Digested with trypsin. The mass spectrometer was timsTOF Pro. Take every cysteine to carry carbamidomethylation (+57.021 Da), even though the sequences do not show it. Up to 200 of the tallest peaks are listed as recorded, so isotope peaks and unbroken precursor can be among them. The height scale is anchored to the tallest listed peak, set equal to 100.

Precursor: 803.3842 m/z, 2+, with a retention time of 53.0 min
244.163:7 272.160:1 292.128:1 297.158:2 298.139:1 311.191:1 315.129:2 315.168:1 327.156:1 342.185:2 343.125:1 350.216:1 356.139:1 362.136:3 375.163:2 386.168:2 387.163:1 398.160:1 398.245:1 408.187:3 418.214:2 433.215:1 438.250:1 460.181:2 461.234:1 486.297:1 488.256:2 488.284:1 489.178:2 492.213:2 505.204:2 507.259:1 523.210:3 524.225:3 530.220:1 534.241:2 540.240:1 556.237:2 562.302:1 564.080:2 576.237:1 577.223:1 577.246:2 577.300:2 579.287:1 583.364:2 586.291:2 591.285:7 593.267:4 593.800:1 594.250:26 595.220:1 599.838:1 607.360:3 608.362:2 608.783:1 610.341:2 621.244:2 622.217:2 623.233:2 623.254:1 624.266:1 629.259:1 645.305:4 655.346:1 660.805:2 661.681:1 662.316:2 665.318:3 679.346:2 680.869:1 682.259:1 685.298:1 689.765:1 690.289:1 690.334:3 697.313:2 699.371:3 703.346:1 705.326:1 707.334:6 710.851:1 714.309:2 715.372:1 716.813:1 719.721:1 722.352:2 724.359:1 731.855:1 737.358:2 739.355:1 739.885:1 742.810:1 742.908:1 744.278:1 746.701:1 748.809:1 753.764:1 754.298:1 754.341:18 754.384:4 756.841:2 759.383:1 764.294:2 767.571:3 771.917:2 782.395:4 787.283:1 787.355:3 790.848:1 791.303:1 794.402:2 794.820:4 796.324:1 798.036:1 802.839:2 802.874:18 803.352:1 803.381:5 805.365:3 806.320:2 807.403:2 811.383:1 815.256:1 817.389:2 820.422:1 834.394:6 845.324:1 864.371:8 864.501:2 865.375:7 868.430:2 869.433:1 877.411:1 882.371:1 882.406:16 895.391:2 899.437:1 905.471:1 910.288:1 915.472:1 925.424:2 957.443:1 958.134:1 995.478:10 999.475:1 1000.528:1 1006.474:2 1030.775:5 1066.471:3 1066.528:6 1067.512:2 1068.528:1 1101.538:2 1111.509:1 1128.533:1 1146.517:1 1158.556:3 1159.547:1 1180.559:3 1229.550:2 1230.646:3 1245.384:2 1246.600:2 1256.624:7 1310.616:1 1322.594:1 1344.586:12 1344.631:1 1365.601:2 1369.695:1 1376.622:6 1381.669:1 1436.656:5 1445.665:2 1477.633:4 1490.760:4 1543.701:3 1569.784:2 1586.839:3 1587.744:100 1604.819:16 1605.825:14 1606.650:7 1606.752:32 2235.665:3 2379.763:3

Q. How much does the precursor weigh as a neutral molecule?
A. Taking the proton mass 1.00728 off the m/z and then multiplying by 2 gives 1604.754 Da.

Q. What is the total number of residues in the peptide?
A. The peptide has 14 residues.

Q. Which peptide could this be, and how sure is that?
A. QPAENALQYMTDPK [99%]

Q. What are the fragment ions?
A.
- b6-NH3+, 594.250
- y6+, 754.341
- y7+, 882.406
- b12-H2O+, 1344.586
- y8+, 995.478
- y5+, 591.285
- y2+, 244.163
- b8-H2O+, 834.394
- y9+, 1066.528
- b7-NH3+, 707.334
- prec++, 803.381
- b6-H2O+, 593.267
- b5-NH3+, 523.210
- y10+, 1180.559
- b4-H2O+, 408.187
- b3+, 297.158
- internal AEN, 315.129
- internal AENA, 386.168
- b11-H2O+, 1229.550
- internal PAE, 298.139
- y13++, 739.355
- b10-H2O+, 1128.533
- b7+, 724.359
- b10+, 1146.517
- b5+, 540.240
Probable second peptide in the scan: VHLSAVTENTFLM[Oxidation]K, charge 2, m/z 803.41; its peaks: b3+ 350.216, b6+ 607.360, y5+ 655.346, y8+ 999.475, y11+ 1256.624, y12+ 1369.695